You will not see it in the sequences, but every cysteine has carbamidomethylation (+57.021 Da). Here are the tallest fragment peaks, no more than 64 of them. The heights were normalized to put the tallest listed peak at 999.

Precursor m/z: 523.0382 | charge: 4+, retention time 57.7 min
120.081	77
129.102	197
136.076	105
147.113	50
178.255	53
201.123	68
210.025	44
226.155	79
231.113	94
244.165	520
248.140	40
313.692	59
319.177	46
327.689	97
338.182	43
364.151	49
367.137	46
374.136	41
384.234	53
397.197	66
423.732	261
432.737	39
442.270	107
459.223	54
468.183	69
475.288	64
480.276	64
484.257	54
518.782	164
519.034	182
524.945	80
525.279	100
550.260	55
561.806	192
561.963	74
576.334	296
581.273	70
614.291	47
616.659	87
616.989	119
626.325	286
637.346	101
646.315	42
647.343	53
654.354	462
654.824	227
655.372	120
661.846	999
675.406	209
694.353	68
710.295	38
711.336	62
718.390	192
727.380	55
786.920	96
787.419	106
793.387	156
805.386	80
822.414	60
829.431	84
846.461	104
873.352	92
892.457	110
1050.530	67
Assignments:
| m/z | ion |
|---|---|
| 120.081 | immonium F |
| 136.076 | immonium Y |
| 319.177 | b(5)-NH3++ |
| 327.689 | b(5)++ |
| 364.151 | int. AEY |
| 384.234 | b(6)++ |
| 423.732 | y(7)++ |
| 480.276 | y(8)++ |
| 518.782 | prec-NH3++++ |
| 519.034 | prec-NH3++++ isotope |
| 524.945 | y(13)+++ |
| 525.279 | y(13)+++ isotope |
| 561.806 | y(9)++ |
| 616.659 | y(15)+++ |
| 616.989 | y(15)+++ isotope |
| 626.325 | y(10)++ |
| 637.346 | b(5)-NH3 |
| 654.354 | y(16)+++ |
| 661.846 | y(11)++ |
| 718.390 | y(12)++ |
| 786.920 | y(13)++ |
| 787.419 | b(13)-NH3++ |
| 829.431 | y(7)-NH3 |
| 846.461 | y(7) |
Best hit: KLFQHIAEYLPSYARPR 99%
Mods: none | Formula: C98H149N27O24 | Precursor error: -1.5 ppm | Bonds covered: 9 of 16 | Precursor neutral mass: 2088.124 Da | Order taken from the database: F3-Q4, P11-R17
Looks chimeric with: FKGPFTDVVTTNLK/3 at m/z 522.96, with y(1) 147.113, y(4) 475.288, y(5) 576.334, y(6) 675.406, b(7) 793.387, b(8) 892.457

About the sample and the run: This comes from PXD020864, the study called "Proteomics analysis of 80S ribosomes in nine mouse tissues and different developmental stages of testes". The sample comes from Mus musculus. Sample details: material: kidney; time: adult; extract: 80S ribosome (monosome) proteins. Peptides were generated by digestion with trypsin. Acquisition: HCD on Orbitrap Fusion Lumos.